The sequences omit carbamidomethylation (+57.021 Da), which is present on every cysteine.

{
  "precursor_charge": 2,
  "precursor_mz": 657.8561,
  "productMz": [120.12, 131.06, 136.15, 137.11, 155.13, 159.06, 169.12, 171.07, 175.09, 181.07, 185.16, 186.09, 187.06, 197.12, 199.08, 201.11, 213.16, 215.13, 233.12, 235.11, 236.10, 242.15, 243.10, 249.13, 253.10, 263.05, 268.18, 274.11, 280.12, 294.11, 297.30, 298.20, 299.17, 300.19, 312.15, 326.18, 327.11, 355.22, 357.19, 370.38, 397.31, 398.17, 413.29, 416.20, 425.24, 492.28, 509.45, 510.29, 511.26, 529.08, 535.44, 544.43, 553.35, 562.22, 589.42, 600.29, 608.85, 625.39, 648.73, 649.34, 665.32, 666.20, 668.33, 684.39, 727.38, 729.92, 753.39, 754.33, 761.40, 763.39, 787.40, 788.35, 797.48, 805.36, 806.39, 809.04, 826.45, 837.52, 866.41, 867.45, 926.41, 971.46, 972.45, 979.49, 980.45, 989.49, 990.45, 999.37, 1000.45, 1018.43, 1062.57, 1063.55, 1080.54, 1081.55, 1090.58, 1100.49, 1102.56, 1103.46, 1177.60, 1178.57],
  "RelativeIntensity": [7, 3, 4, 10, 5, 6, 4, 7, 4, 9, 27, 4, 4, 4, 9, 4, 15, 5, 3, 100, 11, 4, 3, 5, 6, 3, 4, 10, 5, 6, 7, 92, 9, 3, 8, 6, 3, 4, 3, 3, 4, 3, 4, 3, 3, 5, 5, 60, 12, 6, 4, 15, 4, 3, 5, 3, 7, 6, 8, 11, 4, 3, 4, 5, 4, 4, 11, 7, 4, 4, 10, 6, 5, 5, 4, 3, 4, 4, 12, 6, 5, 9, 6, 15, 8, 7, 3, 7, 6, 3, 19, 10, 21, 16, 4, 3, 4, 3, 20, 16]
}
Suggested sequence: HPTLLQDPDLR[+10.0083] (confidence 99%)
Modifications: a heavy SILAC label on R11 | Molecular formula: C51[13C]6H93N13[15N]4O18 | Monoisotopic mass: 1313.6967 Da | Share of listed intensity explained: 56% | Protein's organism: Homo sapiens
Fragment assignments: 185.16 = y(1)+ | 235.11 = b(2)+ | 298.20 = y(2)+ | 413.29 = y(3)+ | 492.28 = y(4)-H2O+ | 510.29 = y(4)+ | 511.26 = y(4)+ iso1 | 544.43 = b(5)-H2O+ | 625.39 = y(5)+ | 648.73 = precursor-H2O++ | 753.39 = y(6)+ | 754.33 = y(6)+ iso1 | 787.40 = b(7)-H2O+ | 805.36 = b(7)+ | 866.41 = y(7)+ | 867.45 = y(7)+ iso1 | 979.49 = y(8)+ | 980.45 = y(8)+ iso1 | 989.49 = a(9)+ | 1062.57 = y(9)-H2O+ | 1080.54 = y(9)+ | 1081.55 = y(9)+ iso1 | 1102.56 = a(10)+ | 1177.60 = y(10)+ | 1178.57 = y(10)+ iso1

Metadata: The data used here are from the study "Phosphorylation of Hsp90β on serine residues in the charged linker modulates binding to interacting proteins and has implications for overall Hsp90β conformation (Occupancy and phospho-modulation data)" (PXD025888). The sample analysed here came from Homo sapiens. MS/MS acquired on Orbitrap Fusion. Fragments were measured at unit resolution, so match them within 0.5 m/z.